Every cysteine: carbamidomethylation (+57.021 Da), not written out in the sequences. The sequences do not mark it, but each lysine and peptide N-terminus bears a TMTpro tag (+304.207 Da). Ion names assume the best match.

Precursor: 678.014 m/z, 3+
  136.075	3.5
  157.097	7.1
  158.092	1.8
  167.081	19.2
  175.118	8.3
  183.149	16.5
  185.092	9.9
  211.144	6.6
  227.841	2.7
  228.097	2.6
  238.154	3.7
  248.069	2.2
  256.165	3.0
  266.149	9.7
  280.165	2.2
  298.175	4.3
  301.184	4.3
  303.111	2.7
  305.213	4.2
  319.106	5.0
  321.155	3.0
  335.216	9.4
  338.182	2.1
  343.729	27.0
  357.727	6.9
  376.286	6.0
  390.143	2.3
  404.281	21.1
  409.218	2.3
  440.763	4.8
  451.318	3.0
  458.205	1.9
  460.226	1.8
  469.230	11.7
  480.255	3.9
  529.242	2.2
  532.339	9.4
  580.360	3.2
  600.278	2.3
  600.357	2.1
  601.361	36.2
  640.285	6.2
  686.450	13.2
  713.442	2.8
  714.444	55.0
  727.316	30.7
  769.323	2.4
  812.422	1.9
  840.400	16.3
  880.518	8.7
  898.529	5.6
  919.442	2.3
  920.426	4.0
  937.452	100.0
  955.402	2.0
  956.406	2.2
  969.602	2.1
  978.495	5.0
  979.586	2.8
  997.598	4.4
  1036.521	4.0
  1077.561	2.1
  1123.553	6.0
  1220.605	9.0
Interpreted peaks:
175.118 y1
338.182 y2
409.218 y3
480.255 y4
640.285 y5
727.316 y6
840.400 y7
937.452 y8
469.230 y8++
1036.521 y9
1123.553 y10
1220.605 y11
404.281 b1
532.339 b2
812.422 b4
158.092 y1-NH3
321.155 y2-NH3
919.442 y8-H2O
920.426 y8-NH3
460.226 y8-H2O++
601.361 b3-H3PO4
714.444 b4-H3PO4
898.529 b6-H3PO4
978.495 b6-H2O
997.598 b7-H3PO4
1077.561 b7-H2O
376.286 a1
157.097 PS-CO internal
167.081 PS-H2O internal
183.149 LP-CO internal
185.092 PS internal
211.144 LP internal
248.069 SC internal
280.165 LPS-H2O internal
298.175 LPS internal
303.111 CAA internal
319.106 SCA internal
390.143 SCAA internal
458.205 PLSC internal
529.242 PLSCA internal
600.278 PLSCAA internal
136.075 imm Y
305.213 tag ion
Proposed sequence: VQS[Phospho]LPSVPLSCAAYR, probability 99%
Modifications: phosphorylation on S3
Molecular formula: C80[13C]7H144N21[15N]2O28PS
Monoisotopic mass: 2031.0185 Da
Cleavages seen: 13 of 14
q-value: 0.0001
Observed mass: 2031.020 Da
Stretches of unproven order: S3-L4

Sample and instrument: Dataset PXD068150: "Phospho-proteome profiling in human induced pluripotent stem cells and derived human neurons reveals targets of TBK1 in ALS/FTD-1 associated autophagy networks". The sample was obtained from Homo sapiens. The sample: method: TMTpro 18-plex, Orbitrap HCD MS2. Proteolytic enzyme: trypsin. Fragmentation technique: HCD.